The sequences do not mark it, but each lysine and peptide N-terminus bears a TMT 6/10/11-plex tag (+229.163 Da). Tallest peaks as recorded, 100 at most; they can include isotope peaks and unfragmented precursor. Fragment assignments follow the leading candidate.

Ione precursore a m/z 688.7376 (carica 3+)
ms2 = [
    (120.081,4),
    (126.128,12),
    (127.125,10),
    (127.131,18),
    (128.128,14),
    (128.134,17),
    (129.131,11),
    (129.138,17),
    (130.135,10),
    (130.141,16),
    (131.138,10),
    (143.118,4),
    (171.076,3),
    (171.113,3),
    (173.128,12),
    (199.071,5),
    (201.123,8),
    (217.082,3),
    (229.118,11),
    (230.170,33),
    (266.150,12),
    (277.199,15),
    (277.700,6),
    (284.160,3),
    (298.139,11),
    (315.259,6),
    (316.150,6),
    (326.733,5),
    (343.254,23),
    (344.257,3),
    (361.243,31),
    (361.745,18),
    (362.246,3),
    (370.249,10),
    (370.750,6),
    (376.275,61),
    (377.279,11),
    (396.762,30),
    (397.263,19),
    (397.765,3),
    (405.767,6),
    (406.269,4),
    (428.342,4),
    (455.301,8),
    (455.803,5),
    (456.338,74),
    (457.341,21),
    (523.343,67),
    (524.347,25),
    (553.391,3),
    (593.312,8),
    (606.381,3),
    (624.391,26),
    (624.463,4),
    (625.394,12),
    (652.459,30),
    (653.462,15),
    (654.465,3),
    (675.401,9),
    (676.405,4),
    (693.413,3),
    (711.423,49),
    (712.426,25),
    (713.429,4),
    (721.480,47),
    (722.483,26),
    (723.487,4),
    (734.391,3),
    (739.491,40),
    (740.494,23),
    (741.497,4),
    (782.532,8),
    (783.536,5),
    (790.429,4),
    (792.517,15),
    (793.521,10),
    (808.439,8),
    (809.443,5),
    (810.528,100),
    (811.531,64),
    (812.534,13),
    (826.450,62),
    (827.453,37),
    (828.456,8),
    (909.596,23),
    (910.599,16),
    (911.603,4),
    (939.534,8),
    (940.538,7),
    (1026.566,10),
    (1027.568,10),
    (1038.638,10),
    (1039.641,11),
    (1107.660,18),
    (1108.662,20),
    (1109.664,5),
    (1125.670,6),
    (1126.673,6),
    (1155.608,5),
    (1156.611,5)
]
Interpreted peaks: y1 at 376.275, y2 at 523.343, y3 at 624.391, y4 at 711.423, y5 at 826.450, y6 at 939.534, y7 at 1026.566, y8 at 1155.608, b1 at 343.254, b2 at 456.338, b3 at 553.391, b4 at 652.459, b5 at 739.491, b6 at 810.528, b7 at 909.596, b8 at 1038.638, b9 at 1125.670, y3-18 at 606.381, y4-18 at 693.413, y5-18 at 808.439, b5-18 at 721.480, b6-18 at 792.517, b9-18 at 1107.660, a1 at 315.259, a2 at 428.342, a4 at 624.463, a6 at 782.532, int AV-28 at 143.118, int AV at 171.113, int SI-28 at 173.128, int ES-18 at 199.071, int SI at 201.123, int ES at 217.082, int VE at 229.118, int PVS-18 at 266.150, int PVS at 284.160, int VES-18 at 298.139, int VES at 316.150, Imm-F at 120.081, whole tag at 230.170, tag reporter at 126.128, tag reporter at 127.125, tag reporter at 127.131, tag reporter at 128.128, tag reporter at 128.134, tag reporter at 129.131, tag reporter at 129.138, tag reporter at 130.135, tag reporter at 130.141, tag reporter at 131.138, b1+i at 344.257, y1+i at 377.279, b2+i at 457.341, y2+i at 524.347, y3+i at 625.394, b4+i at 653.462, b4+2i at 654.465, y4+i at 712.426, y4+2i at 713.429, b5-18+i at 722.483, b5-18+2i at 723.487, b5+i at 740.494, b5+2i at 741.497, a6+i at 783.536, b6-18+i at 793.521, y5-18+i at 809.443, b6+i at 811.531, b6+2i at 812.534, y5+i at 827.453, y5+2i at 828.456, b7+i at 910.599, b7+2i at 911.603, y6+i at 940.538, y7+i at 1027.568, b8+i at 1039.641, b9-18+i at 1108.662, b9-18+2i at 1109.664, b9+i at 1126.673, y8+i at 1156.611
Sequence: LLPVSAVESIDSTFK
ID confidence: secure
Formula: C89[13C]8H160N18[15N]2O28
Calculated monoisotopic mass: 2063.1920 Da
Intensity explained: 87%
Source protein: Titin (sls, Q9I7U4)
Organism: Drosophila melanogaster
Neutral mass: 2063.191 Da

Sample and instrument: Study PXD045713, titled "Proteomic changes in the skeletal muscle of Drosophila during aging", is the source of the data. Sample organism: Drosophila melanogaster. Sample details: run type: fraction series; strain: w1118; material: thorax (skeletal muscle), male; mixed conditions: age 1 week and 8 weeks; fraction: 6. The digesting enzyme was trypsin. For these measurements the instrument was Orbitrap Fusion and fragmentation was done by HCD.